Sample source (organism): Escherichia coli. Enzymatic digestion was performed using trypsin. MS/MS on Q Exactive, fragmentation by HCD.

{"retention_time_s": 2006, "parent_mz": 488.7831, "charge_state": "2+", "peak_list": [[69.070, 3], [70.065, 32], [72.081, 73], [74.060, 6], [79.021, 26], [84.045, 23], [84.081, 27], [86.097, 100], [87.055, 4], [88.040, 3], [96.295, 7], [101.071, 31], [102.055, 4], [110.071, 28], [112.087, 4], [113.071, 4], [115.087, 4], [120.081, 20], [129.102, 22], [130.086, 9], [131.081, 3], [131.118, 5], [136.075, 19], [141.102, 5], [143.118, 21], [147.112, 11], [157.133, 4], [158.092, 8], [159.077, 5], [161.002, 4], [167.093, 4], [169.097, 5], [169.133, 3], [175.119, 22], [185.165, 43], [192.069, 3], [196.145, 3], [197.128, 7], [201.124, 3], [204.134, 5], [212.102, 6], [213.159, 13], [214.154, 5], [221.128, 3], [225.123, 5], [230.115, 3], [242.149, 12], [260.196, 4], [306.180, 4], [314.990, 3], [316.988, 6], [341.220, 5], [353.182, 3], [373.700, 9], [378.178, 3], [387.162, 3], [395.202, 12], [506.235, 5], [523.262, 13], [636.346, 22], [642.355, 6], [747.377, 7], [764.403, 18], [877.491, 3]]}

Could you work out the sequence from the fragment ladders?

The uncharged mass of the precursor at m/z 488.7831 (2+) is 975.552 Da.

y ladder as read from the C-terminus, with water plus a proton (19.018) as the base:
y1 175.119: +156.101 = R
y3 395.202: +220.083 = a gap (could be G + Y, in either order)
y4 523.262: +128.060 = Q
y5 636.346: +113.084 = L/I
y6 764.403: +128.057 = Q
y7 877.491: +113.088 = L/I
From: last y ion; to: whole peptide (MH+); difference: 99.07 = V

b ladder, starting at 1.007 for a proton, read from the N-terminus:
b2 213.159: +212.152 = a gap (could be L/I + V, in either order)
b3 341.220: +128.061 = Q

Combined: VLQLQ{220.083}R. These steps give only the mass of each gap. Each L may be isoleucine.

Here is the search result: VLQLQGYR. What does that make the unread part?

GY weighs 220.085, for the gap of 220.083.
Total: 975.550 Da calculated, 975.552 Da from the precursor.

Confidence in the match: 99%
Assigned peaks: 72.081 (Imm-V), 84.045 (Imm-Q-NH3), 86.097 (Imm-L/I), 101.071 (Imm-Q), 112.087 (Imm-R-NH3), 136.075 (Imm-Y), 158.092 (y1-NH3), 175.119 (y1), 185.165 (a2), 213.159 (b2), 214.154 (internal LQ-CO), 242.149 (internal LQ), 341.220 (b3), 378.178 (y3-NH3), 395.202 (y3), 506.235 (y4-NH3), 523.262 (y4), 636.346 (y5), 747.377 (y6-NH3), 764.403 (y6), 877.491 (y7)